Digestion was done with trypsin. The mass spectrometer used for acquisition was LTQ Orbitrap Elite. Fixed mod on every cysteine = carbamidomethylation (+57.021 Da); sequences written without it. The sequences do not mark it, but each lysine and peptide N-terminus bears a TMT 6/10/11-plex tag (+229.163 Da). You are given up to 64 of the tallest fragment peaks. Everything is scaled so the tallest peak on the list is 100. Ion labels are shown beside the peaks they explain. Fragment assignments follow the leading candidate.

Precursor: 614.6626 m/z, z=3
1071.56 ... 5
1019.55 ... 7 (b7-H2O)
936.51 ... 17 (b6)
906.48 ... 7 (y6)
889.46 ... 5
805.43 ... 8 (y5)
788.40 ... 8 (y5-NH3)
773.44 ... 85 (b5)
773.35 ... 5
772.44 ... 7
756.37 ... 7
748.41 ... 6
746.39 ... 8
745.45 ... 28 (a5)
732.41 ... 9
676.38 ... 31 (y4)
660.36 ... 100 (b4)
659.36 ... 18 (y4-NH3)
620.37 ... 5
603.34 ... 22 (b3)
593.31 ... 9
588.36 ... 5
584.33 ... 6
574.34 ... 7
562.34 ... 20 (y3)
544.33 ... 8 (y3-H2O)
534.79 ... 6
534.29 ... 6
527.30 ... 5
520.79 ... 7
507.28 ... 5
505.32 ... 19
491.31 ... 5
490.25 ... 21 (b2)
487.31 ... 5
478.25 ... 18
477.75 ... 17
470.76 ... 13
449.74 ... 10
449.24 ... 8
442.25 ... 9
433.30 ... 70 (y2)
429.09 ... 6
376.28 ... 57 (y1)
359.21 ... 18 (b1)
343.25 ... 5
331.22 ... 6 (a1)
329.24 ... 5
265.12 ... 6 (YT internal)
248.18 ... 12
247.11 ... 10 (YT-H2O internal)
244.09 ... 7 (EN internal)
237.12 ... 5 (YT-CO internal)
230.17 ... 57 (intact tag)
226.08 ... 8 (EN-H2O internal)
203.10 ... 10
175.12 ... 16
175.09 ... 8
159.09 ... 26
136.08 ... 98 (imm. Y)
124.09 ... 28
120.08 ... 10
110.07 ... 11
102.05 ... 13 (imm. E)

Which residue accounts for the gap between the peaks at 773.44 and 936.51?
Difference 163.07, in line with tyrosine (Y) (residue mass 163.06).

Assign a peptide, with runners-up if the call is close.
EMLGLYTENEGK, firm, 99%

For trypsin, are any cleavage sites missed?
None were missed.

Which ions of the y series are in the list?
y1, y2, y3, y4, y5 and y6.